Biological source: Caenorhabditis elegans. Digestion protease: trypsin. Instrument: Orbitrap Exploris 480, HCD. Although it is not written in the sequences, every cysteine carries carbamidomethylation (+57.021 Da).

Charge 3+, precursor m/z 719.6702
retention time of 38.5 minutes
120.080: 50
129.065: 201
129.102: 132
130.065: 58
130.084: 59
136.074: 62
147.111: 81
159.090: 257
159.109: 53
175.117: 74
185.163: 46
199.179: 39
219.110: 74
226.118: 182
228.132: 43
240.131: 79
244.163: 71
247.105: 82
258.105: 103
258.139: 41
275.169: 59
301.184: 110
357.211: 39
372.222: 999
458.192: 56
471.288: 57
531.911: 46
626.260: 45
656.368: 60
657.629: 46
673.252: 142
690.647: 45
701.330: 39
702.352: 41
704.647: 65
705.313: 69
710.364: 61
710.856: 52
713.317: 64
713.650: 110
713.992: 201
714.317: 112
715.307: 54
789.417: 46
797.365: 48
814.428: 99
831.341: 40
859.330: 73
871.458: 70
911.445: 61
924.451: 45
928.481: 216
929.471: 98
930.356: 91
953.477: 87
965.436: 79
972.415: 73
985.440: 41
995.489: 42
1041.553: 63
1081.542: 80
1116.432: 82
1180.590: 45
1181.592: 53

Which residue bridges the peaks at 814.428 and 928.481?
The distance between the peaks is 114.053, which fits the residue mass of asparagine (N), 114.043.

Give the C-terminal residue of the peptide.
Lysine, symbol K.

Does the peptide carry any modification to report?
The answer is no.

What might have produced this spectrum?
GAEPGCTAGEWLNGTNAVPQK
Estimated confidence: 99%
Competing matches: none

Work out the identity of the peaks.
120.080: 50 unassigned
129.065: 201 b2
129.102: 132 y1-H2O
130.065: 58 unassigned
130.084: 59 y1-NH3
136.074: 62 unassigned
147.111: 81 y1
159.090: 257 imm. W
159.109: 53 unassigned
175.117: 74 unassigned
185.163: 46 unassigned
199.179: 39 unassigned
219.110: 74 unassigned
226.118: 182 internal PQ
228.132: 43 internal LN
240.131: 79 unassigned
244.163: 71 unassigned
247.105: 82 unassigned
258.105: 103 b3
258.139: 41 y2-NH3
275.169: 59 y2
301.184: 110 unassigned
357.211: 39 unassigned
372.222: 999 y3
458.192: 56 unassigned
471.288: 57 y4
531.911: 46 unassigned
626.260: 45 unassigned
656.368: 60 y6
657.629: 46 unassigned
673.252: 142 b7
690.647: 45 unassigned
701.330: 39 unassigned
702.352: 41 unassigned
704.647: 65 unassigned
705.313: 69 unassigned
710.364: 61 unassigned
710.856: 52 unassigned
713.317: 64 unassigned
713.650: 110 precursor-H2O 3+
713.992: 201 precursor-NH3 3+
714.317: 112 unassigned
715.307: 54 unassigned
789.417: 46 unassigned
797.365: 48 unassigned
814.428: 99 y8
831.341: 40 unassigned
859.330: 73 unassigned
871.458: 70 unassigned
911.445: 61 y9-NH3
924.451: 45 unassigned
928.481: 216 y9
929.471: 98 unassigned
930.356: 91 b10
953.477: 87 unassigned
965.436: 79 unassigned
972.415: 73 unassigned
985.440: 41 unassigned
995.489: 42 unassigned
1041.553: 63 y10
1081.542: 80 unassigned
1116.432: 82 b11
1180.590: 45 unassigned
1181.592: 53 unassigned

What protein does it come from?
Coronin-7 (pod-1, K8ESK9), residues 409 to 429.